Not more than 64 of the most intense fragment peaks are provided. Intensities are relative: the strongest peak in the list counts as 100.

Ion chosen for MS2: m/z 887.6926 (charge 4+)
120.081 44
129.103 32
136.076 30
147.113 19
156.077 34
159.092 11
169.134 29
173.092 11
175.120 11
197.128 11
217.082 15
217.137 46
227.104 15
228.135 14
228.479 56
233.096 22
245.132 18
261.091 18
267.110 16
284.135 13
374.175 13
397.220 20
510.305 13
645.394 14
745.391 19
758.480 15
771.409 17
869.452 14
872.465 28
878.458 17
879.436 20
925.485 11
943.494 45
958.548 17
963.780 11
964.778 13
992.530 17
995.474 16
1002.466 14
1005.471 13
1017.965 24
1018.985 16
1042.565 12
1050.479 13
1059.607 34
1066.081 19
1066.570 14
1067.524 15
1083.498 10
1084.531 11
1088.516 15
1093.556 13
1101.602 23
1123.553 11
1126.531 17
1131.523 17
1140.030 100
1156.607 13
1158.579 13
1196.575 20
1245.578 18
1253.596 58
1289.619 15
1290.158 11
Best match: LMEMGFSRGDALEALRASNNDLNVATNFLLQH (0.90)
Molecular formula: C152H243N45O49S2
Share of listed intensity explained: 46%
Cleavages seen: 12 of 31
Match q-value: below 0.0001
Fragment assignments: immonium F at 120.081, y1 at 156.077, int. AT at 173.092, a2 at 217.137, int. LN at 228.135, int. ME-CO at 233.096, b2 at 245.132, int. ME at 261.091, y2-NH3 at 267.110, y2 at 284.135, b3 at 374.175, y3 at 397.220, y4 at 510.305, y6 at 771.409, y7 at 872.465, y8-H2O at 925.485, y8 at 943.494, y9 at 1042.565, b21-NH3++ at 1131.523, b21++ at 1140.030, y10 at 1156.607, b22++ at 1196.575, b23++ at 1253.596, y24-NH3++ at 1290.158

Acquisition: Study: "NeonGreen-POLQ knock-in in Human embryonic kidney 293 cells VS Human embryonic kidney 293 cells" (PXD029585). Organism of origin: Homo sapiens. Experimental condition: strain: HEK-293T; material: nuclear extract; extract: mNeonGreen-Trap immunoprecipitation. For digestion, trypsin was used. The measurements used Orbitrap Exploris 480 as the mass spectrometer and HCD for fragmentation.